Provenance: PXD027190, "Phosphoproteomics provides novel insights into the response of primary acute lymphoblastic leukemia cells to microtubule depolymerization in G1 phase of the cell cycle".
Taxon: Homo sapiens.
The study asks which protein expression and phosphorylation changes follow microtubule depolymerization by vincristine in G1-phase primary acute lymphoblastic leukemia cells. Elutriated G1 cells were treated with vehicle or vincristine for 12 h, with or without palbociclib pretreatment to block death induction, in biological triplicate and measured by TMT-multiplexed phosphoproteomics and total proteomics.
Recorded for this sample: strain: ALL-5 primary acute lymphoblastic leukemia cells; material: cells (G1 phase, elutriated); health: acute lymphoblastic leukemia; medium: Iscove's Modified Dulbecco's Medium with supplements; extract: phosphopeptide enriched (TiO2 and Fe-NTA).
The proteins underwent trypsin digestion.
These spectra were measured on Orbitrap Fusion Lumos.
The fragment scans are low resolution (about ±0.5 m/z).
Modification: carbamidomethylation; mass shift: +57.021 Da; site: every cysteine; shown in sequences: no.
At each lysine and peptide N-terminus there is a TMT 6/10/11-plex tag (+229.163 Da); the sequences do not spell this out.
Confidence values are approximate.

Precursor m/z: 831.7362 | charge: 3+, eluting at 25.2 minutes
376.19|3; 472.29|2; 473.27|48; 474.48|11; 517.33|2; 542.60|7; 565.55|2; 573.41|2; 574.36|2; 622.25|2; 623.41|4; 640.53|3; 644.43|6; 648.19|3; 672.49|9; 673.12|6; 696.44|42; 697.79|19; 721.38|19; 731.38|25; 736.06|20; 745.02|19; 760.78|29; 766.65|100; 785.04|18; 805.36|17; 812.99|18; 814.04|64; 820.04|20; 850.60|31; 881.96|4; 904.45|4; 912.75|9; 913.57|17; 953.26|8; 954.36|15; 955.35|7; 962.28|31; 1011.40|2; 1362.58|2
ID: QNTASPGS[Phospho]PVNSHLPGS[Phospho]PK
Estimated probability: 95%
Competing matches: none
Modified residues: phosphorylation on S8 and phosphorylation on S17 | Chemical formula: C95[13C]8H169N27[15N]2O38P2 | Precursor mass error: +0.0 ppm | Matched intensity: 44% | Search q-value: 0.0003 | Protein match: PH and SEC7 domain-containing protein 4 (PSD4, Q8NDX1) | Location: 127-145 | Species: Homo sapiens | Observed mass: 2492.187 Da | Residues the ladder does not order: Q1-N2, P6-G7, P9-N11, S12-L14, P15-G16
Annotation:
376.19 → y1
473.27 → y2
640.53 → y3
721.38 → y11++
805.36 → y12++
881.96 → y14++
472.29 → b2
573.41 → b3
644.43 → b4
731.38 → b5
1362.58 → b11
850.60 → b14++
696.44 → y5-H3PO4
517.33 → y8-H3PO4++
672.49 → y11-H3PO4++
954.36 → b8-H3PO4
745.02 → b13-H3PO4++
962.28 → b17-H3PO4++
955.35 → b8-H3PO4 M+1